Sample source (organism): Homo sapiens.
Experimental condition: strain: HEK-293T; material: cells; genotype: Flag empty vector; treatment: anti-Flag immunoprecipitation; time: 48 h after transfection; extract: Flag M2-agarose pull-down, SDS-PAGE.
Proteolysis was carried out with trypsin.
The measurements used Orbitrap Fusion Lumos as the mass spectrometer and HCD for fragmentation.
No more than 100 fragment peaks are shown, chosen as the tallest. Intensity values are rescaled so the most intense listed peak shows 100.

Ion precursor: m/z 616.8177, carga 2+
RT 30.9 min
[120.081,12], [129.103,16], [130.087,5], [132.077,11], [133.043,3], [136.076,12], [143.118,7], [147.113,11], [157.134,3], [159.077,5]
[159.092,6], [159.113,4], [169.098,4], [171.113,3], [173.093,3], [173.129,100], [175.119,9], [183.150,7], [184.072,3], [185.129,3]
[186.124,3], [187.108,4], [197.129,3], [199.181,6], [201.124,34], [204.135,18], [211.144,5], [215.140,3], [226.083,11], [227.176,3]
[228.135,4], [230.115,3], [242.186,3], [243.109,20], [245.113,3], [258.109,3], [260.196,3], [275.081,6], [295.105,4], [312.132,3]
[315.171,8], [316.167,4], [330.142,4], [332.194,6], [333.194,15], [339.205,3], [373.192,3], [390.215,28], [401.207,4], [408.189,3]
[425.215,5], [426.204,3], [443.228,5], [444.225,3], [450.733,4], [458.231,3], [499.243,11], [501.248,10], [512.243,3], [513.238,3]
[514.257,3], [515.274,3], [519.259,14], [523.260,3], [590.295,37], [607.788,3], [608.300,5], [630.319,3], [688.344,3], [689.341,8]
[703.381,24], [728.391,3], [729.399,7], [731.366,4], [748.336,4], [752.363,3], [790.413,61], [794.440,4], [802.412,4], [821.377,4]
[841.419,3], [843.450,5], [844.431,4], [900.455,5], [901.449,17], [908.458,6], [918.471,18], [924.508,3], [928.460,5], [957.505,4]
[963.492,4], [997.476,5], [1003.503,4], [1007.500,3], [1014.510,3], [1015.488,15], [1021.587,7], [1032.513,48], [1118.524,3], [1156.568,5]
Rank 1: SLNQSLAE(+57.02)WK
Conf.: 0.65
Runners-up: SLNQSLAEWK(+57.02) 0.05
The doubt is over which residue is modified.
Neutral mass: 1231.621 Da
Labelled peaks (top candidate):
- 173.129: a2
- 790.413: y6
- 1032.513: y8
- 590.295: y4
- 201.124: b2
- 703.381: y5
- 243.109: int. NQ
- 918.471: y7
- 901.449: y7-NH3
- 129.103: y1-H2O
- 1015.488: y8-NH3
- 333.194: y2
- 519.259: y3
- 147.113: y1
- 501.248: y3-H2O
- 315.171: b3
- 159.092: W immonium
- 900.455: b8
- 608.300: parent-NH3++
- 130.087: y1-NH3
- 443.228: b4
- 425.215: b4-H2O
- 228.135: int. LN
- 316.167: y2-NH3
- 450.733: y7-H2O++
- 330.142: int. NQS
- 513.238: b5-NH3
- 185.129: int. LA
- 230.115: int. AE(+57.02)-CO
- 258.109: int. AE(+57.02)
- 426.204: b4-NH3
- 312.132: int. NQS-H2O
- 157.134: int. LA-CO
- 512.243: b5-H2O
- 1014.510: y8-H2O